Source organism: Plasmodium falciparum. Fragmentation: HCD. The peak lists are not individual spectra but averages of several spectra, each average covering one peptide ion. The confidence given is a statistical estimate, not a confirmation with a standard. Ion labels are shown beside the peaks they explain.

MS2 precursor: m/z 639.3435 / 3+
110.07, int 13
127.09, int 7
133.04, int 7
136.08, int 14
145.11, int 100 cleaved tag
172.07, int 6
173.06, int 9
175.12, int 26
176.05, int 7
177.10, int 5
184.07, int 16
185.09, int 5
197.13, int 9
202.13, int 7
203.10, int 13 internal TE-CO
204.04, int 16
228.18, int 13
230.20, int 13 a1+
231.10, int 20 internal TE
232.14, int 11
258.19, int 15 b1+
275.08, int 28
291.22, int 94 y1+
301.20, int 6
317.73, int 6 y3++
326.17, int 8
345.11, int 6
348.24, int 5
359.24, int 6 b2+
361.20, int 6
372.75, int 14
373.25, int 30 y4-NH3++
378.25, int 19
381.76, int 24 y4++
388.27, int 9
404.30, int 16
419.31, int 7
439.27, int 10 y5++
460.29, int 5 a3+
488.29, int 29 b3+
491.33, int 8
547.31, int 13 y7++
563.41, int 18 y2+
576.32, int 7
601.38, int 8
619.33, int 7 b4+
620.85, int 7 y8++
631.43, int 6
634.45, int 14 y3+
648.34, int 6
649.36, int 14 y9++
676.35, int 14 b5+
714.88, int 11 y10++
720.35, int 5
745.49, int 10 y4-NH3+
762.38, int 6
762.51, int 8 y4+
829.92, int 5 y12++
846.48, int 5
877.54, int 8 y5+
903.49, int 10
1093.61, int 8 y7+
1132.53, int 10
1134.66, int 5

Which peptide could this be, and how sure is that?
  [+144.1021]-ITEMGFSEDQAK[+144.1021]K[+144.1021] (99%)

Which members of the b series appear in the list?
b1, b2, b3, b4 and b5.

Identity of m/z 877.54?
That's y5+ at m/z 877.54, in other words the last 5 residues (DQAKK), charge 1+.